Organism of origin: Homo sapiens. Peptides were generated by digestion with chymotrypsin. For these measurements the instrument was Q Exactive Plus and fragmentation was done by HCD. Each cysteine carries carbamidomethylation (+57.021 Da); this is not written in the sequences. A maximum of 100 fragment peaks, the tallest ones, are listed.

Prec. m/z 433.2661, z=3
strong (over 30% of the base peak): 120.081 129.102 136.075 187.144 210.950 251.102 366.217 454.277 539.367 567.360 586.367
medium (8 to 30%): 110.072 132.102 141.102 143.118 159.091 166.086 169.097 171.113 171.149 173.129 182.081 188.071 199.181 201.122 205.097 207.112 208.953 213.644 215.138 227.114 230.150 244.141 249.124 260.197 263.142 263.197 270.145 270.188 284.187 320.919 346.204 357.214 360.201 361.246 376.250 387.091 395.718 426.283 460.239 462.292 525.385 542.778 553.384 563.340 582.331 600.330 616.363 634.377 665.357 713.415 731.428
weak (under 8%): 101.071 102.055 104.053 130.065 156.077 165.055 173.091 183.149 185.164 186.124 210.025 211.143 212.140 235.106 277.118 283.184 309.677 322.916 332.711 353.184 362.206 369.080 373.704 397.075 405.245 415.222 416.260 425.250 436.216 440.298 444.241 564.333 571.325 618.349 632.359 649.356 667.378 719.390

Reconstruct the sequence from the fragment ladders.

The 3+ precursor at m/z 433.2661 corresponds to a neutral mass of 1296.776 Da.

The y series is read from the C-terminus and starts from water plus a proton (19.018):
y1 132.102: +113.084 = L/I
y2 260.197: +128.095 = K
y3 361.246: +101.049 = T
y4 462.292: +101.046 = T
y5 563.340: +101.048 = T
y6 634.377: +71.037 = A
y7 731.428: +97.051 = P
The last y ion falls 566.36 short of MH+, which corresponds to an unresolved gap

b series, read from the N-terminus, starting from a proton (1.007):
b2 244.141: +243.134 = possibly D + K, or R + S
b4 454.277: +210.136 = possibly L/I + P
b5 567.360: +113.083 = L/I

Sequence with mass gaps: [gap 243.134][gap 210.136]LPATTTKL. Mass does not tell L from I, so L stands for either.

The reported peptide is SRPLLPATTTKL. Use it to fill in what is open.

243.134 = SR (calculated 243.133)
210.136 = PL (calculated 210.137)
The whole peptide comes to 1296.777 Da, against 1296.776 measured.

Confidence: 0.99
Fragment annotation: y1 132.10, b2-NH3 227.11, b2 244.14, y2 260.20, internal PAT 270.15, b5²⁺ 284.19, b6²⁺ 332.71, y7-H2O²⁺ 357.21, y3 361.25, y7²⁺ 366.22, a4 426.28, b4 454.28, y4 462.29, a5 539.37, y5 563.34, b5 567.36, y6-H2O 616.36, y6 634.38, y7-H2O 713.42, y7 731.43